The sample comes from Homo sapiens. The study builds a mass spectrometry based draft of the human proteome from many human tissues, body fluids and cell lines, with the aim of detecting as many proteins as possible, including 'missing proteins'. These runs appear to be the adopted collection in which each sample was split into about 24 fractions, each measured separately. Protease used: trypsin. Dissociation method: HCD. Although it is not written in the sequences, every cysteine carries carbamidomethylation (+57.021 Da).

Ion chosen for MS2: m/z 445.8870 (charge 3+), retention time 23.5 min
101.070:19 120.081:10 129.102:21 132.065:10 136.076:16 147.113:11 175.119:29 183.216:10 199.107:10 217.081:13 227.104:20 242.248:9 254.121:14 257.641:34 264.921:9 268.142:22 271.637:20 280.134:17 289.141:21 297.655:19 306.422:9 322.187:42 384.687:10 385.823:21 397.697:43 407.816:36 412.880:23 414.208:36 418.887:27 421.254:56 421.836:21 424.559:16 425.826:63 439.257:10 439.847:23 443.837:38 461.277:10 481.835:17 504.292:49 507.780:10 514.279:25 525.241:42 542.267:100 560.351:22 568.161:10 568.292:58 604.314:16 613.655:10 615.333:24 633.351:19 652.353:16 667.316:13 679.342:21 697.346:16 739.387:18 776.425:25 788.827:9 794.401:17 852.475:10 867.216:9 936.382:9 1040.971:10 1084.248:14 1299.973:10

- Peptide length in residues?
  10 residues.

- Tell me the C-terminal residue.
  That is arginine (R).

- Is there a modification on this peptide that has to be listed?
  Yes, the peptide is modified: oxidation on M7.

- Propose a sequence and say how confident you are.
  QREQPEM(ox)VFR [99%]

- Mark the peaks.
  101.070: a1
120.081: immonium F
175.119: y1
268.142: b2-NH3
271.637: b4++
322.187: y2
384.687: b6++
397.697: y6++
414.208: b3
421.254: y3
504.292: y4-CH4SO
525.241: b4-NH3
542.267: b4
568.292: y4
697.346: y5
794.401: y6